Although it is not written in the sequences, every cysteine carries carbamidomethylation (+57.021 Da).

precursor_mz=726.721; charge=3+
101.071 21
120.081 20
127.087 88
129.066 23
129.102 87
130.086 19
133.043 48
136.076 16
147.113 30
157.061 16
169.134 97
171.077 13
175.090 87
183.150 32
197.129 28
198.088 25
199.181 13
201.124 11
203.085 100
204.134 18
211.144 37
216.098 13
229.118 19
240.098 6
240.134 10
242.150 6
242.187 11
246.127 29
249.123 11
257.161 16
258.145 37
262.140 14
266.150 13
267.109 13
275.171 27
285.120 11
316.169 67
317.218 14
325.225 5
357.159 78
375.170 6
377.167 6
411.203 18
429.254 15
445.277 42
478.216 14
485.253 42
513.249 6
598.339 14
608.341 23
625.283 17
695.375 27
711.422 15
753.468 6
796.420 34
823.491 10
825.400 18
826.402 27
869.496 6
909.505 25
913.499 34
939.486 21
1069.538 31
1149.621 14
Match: AMLIKPVCPVCLTSYGIQK
Est. probability: 99%
Close rivals: none
PTMs: only the fixed ones; Molecular formula: C97H164N24O26S3; Intensity explained: 54%; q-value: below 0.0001; Protein match: E3 ubiquitin-protein ligase DTX3L (Dtx3l, Q3UIR3); Organism: Mus musculus
What each peak is: y1 = 147.113 | y2 = 275.171 | y4 = 445.277 | y5 = 608.341 | y6 = 695.375 | y7 = 796.420 | y8 = 909.505 | y9 = 1069.538 | b2 = 203.085 | b3 = 316.169 | b4 = 429.254 | b7 = 753.468 | b8 = 913.499 | y1-H2O = 129.102 | y1-NH3 = 130.086 | y2-H2O = 257.161 | y2-NH3 = 258.145 | a2 = 175.090 | int(KPV) = 325.225 | int(PVC) = 357.159 | int(CLT) = 375.170 | int(KPVC) = 485.253 | Q immonium = 101.071 | C(cam) immonium = 133.043 | Y immonium = 136.076
Probable co-eluting peptide: GASSPLITVFTDDK, 2+, precursor 725.87. Ions: b2 = 129.066 | b3 = 216.098 | y2 = 262.140 | y3 = 377.167 | y4 = 478.216 | y5 = 625.283 | y7 = 825.400

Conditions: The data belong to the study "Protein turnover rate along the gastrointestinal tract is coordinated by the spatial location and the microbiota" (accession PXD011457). Species: Mus musculus. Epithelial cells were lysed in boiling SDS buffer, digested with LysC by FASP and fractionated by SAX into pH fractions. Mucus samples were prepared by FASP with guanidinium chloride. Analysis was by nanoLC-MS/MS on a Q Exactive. Sample conditions: fraction: SAX fraction pH 11. Fragmentation was carried out by HCD.